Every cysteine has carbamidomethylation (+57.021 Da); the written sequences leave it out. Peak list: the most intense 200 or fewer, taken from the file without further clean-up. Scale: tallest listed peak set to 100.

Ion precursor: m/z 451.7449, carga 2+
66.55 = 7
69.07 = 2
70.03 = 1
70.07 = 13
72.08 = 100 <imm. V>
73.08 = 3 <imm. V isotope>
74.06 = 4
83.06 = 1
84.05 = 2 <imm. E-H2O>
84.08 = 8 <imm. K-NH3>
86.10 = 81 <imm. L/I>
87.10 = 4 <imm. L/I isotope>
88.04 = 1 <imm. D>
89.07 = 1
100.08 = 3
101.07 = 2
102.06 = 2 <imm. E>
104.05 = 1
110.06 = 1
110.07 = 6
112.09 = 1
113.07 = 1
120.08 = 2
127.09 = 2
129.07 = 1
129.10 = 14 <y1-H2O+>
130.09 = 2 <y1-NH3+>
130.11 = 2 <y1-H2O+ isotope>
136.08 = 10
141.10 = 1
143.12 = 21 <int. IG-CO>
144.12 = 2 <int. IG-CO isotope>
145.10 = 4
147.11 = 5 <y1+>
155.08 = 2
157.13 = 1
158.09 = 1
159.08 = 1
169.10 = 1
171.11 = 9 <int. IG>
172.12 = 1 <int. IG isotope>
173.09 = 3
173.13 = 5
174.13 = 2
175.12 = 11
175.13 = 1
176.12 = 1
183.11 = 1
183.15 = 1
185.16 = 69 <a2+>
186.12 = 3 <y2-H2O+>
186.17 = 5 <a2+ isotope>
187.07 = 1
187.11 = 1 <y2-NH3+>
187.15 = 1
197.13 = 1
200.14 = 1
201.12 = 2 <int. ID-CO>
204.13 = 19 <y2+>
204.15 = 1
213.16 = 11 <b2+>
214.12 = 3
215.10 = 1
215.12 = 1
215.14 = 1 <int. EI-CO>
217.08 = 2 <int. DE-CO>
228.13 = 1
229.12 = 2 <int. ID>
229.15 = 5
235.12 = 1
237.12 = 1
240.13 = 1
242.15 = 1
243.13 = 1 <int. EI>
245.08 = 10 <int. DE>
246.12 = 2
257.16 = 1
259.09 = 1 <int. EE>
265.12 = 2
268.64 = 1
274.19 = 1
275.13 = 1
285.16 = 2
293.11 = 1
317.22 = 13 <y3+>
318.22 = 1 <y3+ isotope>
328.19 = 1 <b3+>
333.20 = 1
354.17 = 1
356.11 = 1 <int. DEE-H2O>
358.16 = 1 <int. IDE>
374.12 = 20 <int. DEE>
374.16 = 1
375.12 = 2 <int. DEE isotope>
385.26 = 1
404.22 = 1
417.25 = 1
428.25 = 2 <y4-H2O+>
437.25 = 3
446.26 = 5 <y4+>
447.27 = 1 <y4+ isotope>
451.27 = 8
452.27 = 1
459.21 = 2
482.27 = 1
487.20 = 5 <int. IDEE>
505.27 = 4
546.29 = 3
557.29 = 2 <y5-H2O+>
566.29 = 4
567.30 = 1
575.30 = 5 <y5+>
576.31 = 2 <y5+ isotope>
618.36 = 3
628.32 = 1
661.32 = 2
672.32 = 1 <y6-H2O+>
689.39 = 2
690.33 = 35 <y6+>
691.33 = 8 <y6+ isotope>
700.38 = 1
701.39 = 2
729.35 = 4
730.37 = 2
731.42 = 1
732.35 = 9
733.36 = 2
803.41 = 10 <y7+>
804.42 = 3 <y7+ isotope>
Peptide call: VIDEEIGK
Reliability: 99%
Modifications: none; Molecular formula: C39H67N9O15; Theoretical neutral mass: 901.4757 Da; Precursor error: -0.5 ppm; Bond coverage: 7 of 7; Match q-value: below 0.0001

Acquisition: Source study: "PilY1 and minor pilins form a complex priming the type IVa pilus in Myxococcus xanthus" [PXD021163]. Sampled organism(s): Myxococcus xanthus DK 1622. Conditions of this sample: strain: DK1622 derivative. Protein cleavage by trypsin. Run on Q Exactive.